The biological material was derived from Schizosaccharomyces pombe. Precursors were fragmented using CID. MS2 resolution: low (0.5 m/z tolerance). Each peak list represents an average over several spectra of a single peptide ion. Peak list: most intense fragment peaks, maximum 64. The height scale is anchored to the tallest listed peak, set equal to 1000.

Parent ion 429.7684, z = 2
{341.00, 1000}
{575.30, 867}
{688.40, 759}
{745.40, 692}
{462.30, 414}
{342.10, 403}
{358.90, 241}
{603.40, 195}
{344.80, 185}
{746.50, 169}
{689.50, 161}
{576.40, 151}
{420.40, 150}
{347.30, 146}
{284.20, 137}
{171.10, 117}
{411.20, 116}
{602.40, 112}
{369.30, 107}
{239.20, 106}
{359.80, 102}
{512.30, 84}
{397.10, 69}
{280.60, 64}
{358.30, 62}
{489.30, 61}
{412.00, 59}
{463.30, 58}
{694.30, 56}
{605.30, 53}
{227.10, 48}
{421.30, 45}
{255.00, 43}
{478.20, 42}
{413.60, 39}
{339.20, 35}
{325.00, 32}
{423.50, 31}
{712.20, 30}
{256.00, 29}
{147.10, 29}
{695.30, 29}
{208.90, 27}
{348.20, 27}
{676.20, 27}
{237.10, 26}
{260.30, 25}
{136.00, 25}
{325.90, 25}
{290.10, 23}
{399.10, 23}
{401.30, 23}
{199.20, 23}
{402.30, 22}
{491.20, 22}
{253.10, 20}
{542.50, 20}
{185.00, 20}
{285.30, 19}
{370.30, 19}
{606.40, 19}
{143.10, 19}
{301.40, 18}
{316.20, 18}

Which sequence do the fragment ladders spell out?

The precursor m/z of 429.7684 at charge 2+ translates to a neutral mass of 857.522 Da.

From a start of water plus a proton (19.018), the y ions read from the C-terminal end:
y1 147.10: +128.08 = K/Q
y2 260.30: +113.20 = L/I
y3 347.30: +87.00 = S
y4 462.30: +115.00 = D
y5 575.30: +113.00 = L/I
y6 688.40: +113.10 = L/I
y7 745.40: +57.00 = G
Subtract the last y ion from the whole peptide (MH+): 113.13 = L/I

b ladder as read from the N-terminus, with a proton (1.007) as the base:
b2 171.10: +170.09 = a gap consistent with A + V, or G + L/I
b3 284.20: +113.10 = L/I
b5 512.30: +228.10 = a gap consistent with D + L/I, or E + V, or M + P, or N + N
Gap from the last b ion to MH+ - H2O: 328.22 = an unread stretch

The matching peptide is LGLLDSIK; 857.522 Da is its calculated mass. Telling L from I or K from Q takes more than these masses.

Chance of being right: 99%
Fragment assignments:
m/z 575.30: y5
m/z 688.40: y6
m/z 745.40: y7
m/z 462.30: y4
m/z 344.80: y6 2+
m/z 746.50: y7 13C
m/z 689.50: y6 13C
m/z 576.40: y5 13C
m/z 347.30: y3
m/z 284.20: b3
m/z 171.10: b2
m/z 369.30: a4
m/z 512.30: b5
m/z 463.30: y4 13C
m/z 147.10: y1
m/z 260.30: y2
m/z 143.10: a2